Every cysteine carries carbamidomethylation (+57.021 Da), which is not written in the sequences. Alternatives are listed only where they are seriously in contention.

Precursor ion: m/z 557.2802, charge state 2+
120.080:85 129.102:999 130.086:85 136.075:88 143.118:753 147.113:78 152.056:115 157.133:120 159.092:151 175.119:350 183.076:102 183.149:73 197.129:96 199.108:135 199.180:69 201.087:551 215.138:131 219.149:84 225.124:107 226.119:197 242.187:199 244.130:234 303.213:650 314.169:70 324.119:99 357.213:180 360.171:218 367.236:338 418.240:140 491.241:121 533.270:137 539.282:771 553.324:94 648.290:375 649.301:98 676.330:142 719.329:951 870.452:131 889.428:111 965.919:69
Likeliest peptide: [-17.0265]-QLGIADDDKR (prob. 99%)
Molecular formula: C46H76N14O18; Share of listed intensity explained: 33%; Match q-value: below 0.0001; Protein match: Beta-ketoadipyl-CoA thiolase (Rmet_3669, Q1LH35); Location: 335-344; Taxon: Cupriavidus metallidurans; Precursor neutral mass: 1112.546 Da; Residues the ladder does not order: Q1-L2, G3-I4
Annotation:
175.119 → y1
197.129 → a2
225.124 → b2
303.213 → y2
360.171 → y6 2+
418.240 → y3
533.270 → y4
648.290 → y5
719.329 → y6
889.428 → y8

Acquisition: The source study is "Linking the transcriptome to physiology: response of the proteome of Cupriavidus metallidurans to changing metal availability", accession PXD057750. Taxonomy: Cupriavidus metallidurans CH34. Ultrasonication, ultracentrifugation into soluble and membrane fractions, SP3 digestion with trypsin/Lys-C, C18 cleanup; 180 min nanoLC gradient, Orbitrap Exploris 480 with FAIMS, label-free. Sample details: medium: Tris-buffered mineral salt medium with sodium gluconate. Proteolysis was carried out with trypsin. MS/MS on Orbitrap Exploris 480, fragmentation by HCD.